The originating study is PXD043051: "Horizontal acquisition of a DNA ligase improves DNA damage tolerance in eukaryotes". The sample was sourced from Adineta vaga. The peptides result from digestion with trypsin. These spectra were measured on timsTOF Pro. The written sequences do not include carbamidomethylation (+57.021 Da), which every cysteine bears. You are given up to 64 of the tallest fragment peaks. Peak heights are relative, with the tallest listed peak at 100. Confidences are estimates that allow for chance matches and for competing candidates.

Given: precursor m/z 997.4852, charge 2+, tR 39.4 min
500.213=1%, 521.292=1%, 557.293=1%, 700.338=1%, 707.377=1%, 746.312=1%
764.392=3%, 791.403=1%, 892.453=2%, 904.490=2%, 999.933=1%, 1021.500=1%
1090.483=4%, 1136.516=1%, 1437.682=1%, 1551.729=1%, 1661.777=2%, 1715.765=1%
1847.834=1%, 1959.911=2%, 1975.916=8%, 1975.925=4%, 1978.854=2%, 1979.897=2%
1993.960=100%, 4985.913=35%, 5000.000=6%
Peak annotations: y5 = 700.338, y9 = 1090.483, y12 = 1437.682, y13 = 1551.729, b5 = 557.293, b7 = 791.403, b8 = 904.490, b15 = 1661.777, b16 = 1847.834, precursor = 1993.960
Putative IDs:
1) TLIDNPHISTSDHETWK, 90%
Modified residues: none
Molecular formula: C87H132N24O30
Mass error: +0.9 ppm
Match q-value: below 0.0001
Order not shown by the fragments: T1-D4, P6-H7, S9-D12, H13-T15